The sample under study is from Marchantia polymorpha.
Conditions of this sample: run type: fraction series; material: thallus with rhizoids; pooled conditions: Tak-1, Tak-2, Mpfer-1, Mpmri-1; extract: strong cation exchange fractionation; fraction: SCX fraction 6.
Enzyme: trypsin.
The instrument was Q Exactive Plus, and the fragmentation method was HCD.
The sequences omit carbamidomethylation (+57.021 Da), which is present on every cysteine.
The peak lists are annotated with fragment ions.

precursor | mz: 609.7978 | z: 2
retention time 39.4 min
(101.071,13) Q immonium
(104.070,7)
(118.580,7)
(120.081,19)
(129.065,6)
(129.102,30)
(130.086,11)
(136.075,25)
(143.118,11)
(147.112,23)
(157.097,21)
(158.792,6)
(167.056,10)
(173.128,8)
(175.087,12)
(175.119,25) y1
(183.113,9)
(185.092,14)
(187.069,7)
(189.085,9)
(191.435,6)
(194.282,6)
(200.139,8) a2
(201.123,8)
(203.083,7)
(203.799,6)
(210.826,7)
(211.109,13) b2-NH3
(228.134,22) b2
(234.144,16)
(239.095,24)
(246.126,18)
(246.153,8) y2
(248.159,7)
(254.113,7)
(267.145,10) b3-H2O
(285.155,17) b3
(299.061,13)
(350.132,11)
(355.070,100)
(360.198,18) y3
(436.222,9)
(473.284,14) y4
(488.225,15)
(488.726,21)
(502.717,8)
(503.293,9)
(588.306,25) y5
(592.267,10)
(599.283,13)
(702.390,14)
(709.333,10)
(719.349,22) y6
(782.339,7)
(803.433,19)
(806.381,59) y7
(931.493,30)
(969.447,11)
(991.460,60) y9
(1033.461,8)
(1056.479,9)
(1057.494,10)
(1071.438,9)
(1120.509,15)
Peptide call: INGQSMDINAR
Probability correct: 0.99
PTMs: none
Molecular formula: C48H83N17O18S
Precursor mass error: -1.0 ppm
Explained intensity: 31%
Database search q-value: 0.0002
Taxon: Marchantia polymorpha
Neutral mass: 1217.581 Da
Residues the ladder does not order: I1-N2